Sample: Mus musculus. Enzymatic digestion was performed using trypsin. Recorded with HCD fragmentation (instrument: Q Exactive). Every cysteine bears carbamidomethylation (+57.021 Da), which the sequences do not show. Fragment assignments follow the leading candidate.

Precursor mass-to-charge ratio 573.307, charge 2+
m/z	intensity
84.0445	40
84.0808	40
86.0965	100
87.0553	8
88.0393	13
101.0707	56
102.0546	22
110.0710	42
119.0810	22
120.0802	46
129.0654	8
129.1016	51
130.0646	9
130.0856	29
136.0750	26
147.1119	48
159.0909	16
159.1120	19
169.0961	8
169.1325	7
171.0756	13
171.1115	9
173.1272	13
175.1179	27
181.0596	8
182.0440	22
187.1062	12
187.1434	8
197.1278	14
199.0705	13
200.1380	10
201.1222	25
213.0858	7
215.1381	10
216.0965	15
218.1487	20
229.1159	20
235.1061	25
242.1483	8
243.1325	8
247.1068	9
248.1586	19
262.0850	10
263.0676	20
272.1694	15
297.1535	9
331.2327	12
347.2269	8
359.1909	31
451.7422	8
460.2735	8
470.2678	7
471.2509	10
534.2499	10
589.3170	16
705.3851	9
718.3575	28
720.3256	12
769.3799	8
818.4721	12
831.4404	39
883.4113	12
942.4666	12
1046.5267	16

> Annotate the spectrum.
84.0445 is imm E-H2O; 84.0808 is imm K-NH3; 86.0965 is imm L/I; 101.0707 is imm Q; 102.0546 is imm E; 129.1016 is y1-H2O; 130.0856 is y1-NH3; 147.1119 is y1; 159.1120 is a2; 169.0961 is b2-H2O; 187.1062 is b2; 200.1380 is y2-H2O; 201.1222 is y2-NH3; 218.1487 is y2; 297.1535 is b3-H2O; 331.2327 is y3; 460.2735 is y4; 471.2509 is y8-H2O++; 589.3170 is y5; 718.3575 is y6; 831.4404 is y7; 942.4666 is y8-NH3; 1046.5267 is y9

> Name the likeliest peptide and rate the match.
{"VSQLEEELAK": "near certain"}

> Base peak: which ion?
The peak at m/z 86.0965 is imm L/I: the immonium ion of leucine or isoleucine.

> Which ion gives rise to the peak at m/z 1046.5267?
m/z 1046.5267 = y9; the last 9 residues (SQLEEELAK), charge 1+.

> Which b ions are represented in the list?
b2.

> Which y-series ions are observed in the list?
y1, y2, y3, y4, y5, y6, y7 and y9.